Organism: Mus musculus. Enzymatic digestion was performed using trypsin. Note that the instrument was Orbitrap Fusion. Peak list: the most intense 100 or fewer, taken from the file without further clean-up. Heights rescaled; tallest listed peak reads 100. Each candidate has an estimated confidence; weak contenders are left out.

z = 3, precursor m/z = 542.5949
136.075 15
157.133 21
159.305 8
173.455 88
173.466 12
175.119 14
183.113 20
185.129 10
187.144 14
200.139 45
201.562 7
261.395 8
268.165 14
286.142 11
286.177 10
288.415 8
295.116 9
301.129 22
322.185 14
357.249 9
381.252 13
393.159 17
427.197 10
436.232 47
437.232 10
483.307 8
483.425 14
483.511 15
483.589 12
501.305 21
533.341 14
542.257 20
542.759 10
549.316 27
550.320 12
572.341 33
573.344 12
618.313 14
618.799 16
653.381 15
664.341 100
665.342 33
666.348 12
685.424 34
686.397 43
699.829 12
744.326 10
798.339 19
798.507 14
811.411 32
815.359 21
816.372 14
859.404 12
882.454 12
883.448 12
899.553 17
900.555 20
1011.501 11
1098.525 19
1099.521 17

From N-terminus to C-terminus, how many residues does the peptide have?
Its length is 13 residues.

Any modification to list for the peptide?
Yes. Modification(s): formylation on S9.

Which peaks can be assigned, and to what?
  175.119 y1 +R
  322.185 y2 +F
  436.232 y3 +N
  549.316 y4 +I
  664.341 y5 +S[Formyl]
  811.411 y6 +F
  882.454 y7 +A
  1011.501 y8 +E
  1098.525 y9 +S
  699.829 y11 2+ +YH
  744.326 b6
  815.359 b7 +A
  798.339 b7-NH3
  200.139 a2
  136.075 imm. Y
  437.232 y3 13C
  550.320 y4 13C
  665.342 y5 13C
  666.348 y5 13C2
  1099.521 y9 13C

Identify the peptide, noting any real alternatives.
  NLYHSEAFS[Formyl]INFR	90%

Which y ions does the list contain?
y1, y2, y3, y4, y5, y6, y7, y8, y9 and y11.